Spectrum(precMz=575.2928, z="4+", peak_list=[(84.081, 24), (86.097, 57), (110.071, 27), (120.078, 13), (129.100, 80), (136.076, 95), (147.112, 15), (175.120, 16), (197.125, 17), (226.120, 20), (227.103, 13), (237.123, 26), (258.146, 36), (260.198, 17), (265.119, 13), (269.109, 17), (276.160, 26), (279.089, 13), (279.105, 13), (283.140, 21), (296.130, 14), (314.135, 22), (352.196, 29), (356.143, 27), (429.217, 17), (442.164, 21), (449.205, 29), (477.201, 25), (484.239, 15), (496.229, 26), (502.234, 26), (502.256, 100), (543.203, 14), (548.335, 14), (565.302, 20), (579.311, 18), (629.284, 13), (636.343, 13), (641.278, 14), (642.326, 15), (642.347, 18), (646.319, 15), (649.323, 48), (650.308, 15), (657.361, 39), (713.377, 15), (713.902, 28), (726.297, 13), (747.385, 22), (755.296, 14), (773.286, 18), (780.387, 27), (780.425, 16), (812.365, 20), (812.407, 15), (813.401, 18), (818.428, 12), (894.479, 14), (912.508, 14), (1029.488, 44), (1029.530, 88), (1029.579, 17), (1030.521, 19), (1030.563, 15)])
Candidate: ETTYYDVLGVKPNATQEELK (confidence 0.90)
Molecular formula: C102H160N24O36
Precursor error: -0.3 ppm
Bond coverage: 9 of 19
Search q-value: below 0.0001
Species: Homo sapiens
Measured neutral mass: 2297.142 Da
Peak annotations:
* 84.081 = imm. K-NH3
* 86.097 = imm. L/I
* 136.076 = imm. Y
* 147.112 = y1
* 260.198 = y2
* 283.140 = int. PNA
* 314.135 = b3-H2O
* 442.164 = int. YYD
* 477.201 = b4-H2O
* 579.311 = y10^2
* 657.361 = y12^2
* 713.902 = y13^2
* 747.385 = y6
* 755.296 = b6-H2O
* 773.286 = b6
* 818.428 = y7
* 1029.530 = y9

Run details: Sample from Homo sapiens. Sample conditions: material: induced pluripotent stem cells; strain: 32R1-P32. Digested with trypsin. Recorded on TripleTOF 5600.